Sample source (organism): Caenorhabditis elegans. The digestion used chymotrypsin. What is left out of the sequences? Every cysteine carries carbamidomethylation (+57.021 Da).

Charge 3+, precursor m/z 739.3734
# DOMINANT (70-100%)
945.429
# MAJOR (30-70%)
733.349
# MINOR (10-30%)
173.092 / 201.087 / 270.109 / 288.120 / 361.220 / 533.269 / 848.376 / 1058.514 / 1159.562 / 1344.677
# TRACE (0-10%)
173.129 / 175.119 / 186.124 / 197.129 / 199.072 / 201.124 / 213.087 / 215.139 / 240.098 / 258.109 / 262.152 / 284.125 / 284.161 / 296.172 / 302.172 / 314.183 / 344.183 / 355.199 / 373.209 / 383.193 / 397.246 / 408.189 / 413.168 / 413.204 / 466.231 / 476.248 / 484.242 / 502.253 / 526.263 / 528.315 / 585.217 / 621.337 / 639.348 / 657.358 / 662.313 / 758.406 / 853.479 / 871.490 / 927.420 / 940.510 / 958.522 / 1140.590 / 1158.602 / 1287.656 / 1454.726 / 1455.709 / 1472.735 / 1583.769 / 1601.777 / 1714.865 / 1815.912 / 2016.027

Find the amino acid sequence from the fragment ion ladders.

The precursor ion at m/z 739.3734 carries charge 3+, so its neutral mass is 2215.098 Da.

From the C-terminus, the y series, with water plus one proton (19.018) as its origin:
y1 175.119: +156.101 = R
y2 262.152: +87.033 = S
y3 361.220: +99.068 = V
y4 476.248: +115.028 = D
y5 533.269: +57.021 = G
y6 662.313: +129.044 = E
y7 733.349: +71.036 = A
y8 848.376: +115.027 = D
y9 945.429: +97.053 = P
y10 1058.514: +113.085 = L/I
y11 1159.562: +101.048 = T
y12 1287.656: +128.094 = K
y13 1344.677: +57.021 = G
y14 1472.735: +128.058 = Q
y15 1601.777: +129.042 = E
y16 1714.865: +113.088 = L/I
y17 1815.912: +101.047 = T
y19 2016.027: +200.115 = perhaps L/I + S, or T + V (order unknown)
MH+ minus the last y ion: 200.08 = perhaps A + E (order unknown)

Reading the b ions from the N-terminus, with a proton (1.007) as the start:
b2 201.087: +200.080 = perhaps A + E (order unknown)
b3 288.120: +87.033 = S
b5 502.253: +214.133 = perhaps L/I + T (order unknown)
b? 1158.602: +656.349 = a gap, not read here

Given the precursor mass, the b ion at 288.120 and the y ion at 1815.912 break bonds that are 113.08 apart: L/I

Reading, N- to C-terminus: <gap 200.080>SLTLEQGKTLPDAEGDVSR (unresolved stretches are given as masses). L is written for L/I.

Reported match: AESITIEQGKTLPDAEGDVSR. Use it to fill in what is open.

- AE: calculated 200.080, observed 200.080
The whole peptide comes to 2215.097 Da, against 2215.098 measured.

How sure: 0.99
Assignments: 175.12 -> y1, 262.15 -> y2, 361.22 -> y3, 476.25 -> y4, 533.27 -> y5, 662.31 -> y6, 733.35 -> y7, 848.38 -> y8, 945.43 -> y9, 1058.51 -> y10, 1159.56 -> y11, 1287.66 -> y12, 1344.68 -> y13, 1472.74 -> y14, 1601.78 -> y15, 1714.87 -> y16, 1815.91 -> y17, 2016.03 -> y19, 201.09 -> b2, 288.12 -> b3, 502.25 -> b5, 1158.60 -> b11, 927.42 -> y9-H2O, 1454.73 -> y14-H2O, 1455.71 -> y14-NH3, 1583.77 -> y15-H2O, 270.11 -> b3-H2O, 383.19 -> b4-H2O, 484.24 -> b5-H2O, 1140.59 -> b11-H2O, 173.09 -> a2, 173.13 -> SI-CO internal, 186.12 -> GK internal, 197.13 -> IT-H2O internal, 201.12 -> SI internal, 213.09 -> PD internal, 215.14 -> IT internal, 240.10 -> EQ-H2O internal, 258.11 -> EQ internal, 284.13 -> PDA internal, 284.16 -> SIT-H2O internal, 302.17 -> SIT internal, 314.18 -> QGK internal, 344.18 -> TIE internal, 413.17 -> PDAE internal, 585.22 -> PDAEGD internal